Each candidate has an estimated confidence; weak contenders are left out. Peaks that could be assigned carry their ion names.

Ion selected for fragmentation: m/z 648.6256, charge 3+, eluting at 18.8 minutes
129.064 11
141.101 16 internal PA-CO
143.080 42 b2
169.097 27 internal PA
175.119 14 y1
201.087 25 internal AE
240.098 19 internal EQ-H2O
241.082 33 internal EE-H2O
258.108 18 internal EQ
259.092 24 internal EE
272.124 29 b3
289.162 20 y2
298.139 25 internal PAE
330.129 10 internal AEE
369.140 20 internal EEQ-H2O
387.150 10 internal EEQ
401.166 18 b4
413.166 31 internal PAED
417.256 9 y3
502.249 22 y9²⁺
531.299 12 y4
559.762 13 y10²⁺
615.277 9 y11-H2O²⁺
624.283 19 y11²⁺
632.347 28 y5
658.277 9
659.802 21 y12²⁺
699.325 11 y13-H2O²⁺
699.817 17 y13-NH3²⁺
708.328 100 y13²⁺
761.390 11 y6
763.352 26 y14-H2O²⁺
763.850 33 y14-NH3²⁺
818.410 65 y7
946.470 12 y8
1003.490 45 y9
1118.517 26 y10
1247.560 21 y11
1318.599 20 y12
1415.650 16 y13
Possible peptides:
* AAEEQPAEDGQGETNKNR (99%)
PTMs: none; Explained intensity: 98%; Order taken from the database: none

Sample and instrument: Organism(s): Homo sapiens. Experimental condition: clinical group: histologically normal; time: fetal; material: liver; extract: basic reversed-phase peptide fractionation; method: basic reversed-phase fractionation, LTQ Orbitrap Elite; fraction: 27. Frag. method: HCD.